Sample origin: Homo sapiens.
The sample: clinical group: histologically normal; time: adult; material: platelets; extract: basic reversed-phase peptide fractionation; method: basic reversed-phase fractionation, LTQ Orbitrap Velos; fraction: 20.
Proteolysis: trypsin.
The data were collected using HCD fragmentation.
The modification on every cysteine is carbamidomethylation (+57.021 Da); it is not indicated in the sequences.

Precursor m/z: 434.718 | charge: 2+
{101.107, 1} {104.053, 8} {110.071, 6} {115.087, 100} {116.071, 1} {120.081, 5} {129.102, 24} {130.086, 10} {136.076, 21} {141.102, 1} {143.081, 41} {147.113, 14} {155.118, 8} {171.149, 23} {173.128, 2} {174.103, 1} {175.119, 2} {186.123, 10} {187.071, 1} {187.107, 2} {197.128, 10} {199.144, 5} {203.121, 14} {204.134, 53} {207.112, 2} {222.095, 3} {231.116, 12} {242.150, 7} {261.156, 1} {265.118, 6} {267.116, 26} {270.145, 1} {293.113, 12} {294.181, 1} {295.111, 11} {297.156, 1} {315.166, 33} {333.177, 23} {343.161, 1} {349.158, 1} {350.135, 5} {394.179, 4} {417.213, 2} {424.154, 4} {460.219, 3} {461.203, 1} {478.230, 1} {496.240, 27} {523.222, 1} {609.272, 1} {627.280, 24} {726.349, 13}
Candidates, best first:
1) [+43.0058]-VVMYEGK (confidence 0.99)
Elemental formula: C38H61N9O12S | Monoisotopic mass: 867.4160 Da | Share of listed intensity explained: 86% | Backbone bonds with an ion: 6 of 6 | From protein: Thrombospondin-1 (THBS1, P07996) | Position in protein: 1123-1129 | Taxon: Homo sapiens | Measured neutral mass: 867.421 Da | Residues the ladder does not order: none
Fragment ions: 147.113 = y1; 204.134 = y2; 333.177 = y3; 496.240 = y4; 627.280 = y5; 726.349 = y6; 143.081 = b1; 242.150 = b2; 129.102 = y1-H2O; 130.086 = y1-NH3; 186.123 = y2-H2O; 187.107 = y2-NH3; 315.166 = y3-H2O; 478.230 = y4-H2O; 609.272 = y5-H2O; 115.087 = a1; 187.071 = int(EG); 203.121 = int(VM-CO); 231.116 = int(VM); 265.118 = int(YE-CO); 267.116 = int(MY-CO); 293.113 = int(YE); 295.111 = int(MY); 350.135 = int(YEG); 394.179 = int(VMY); 424.154 = int(MYE); 523.222 = int(VMYE); 101.107 = K immonium; 104.053 = M immonium; 136.076 = Y immonium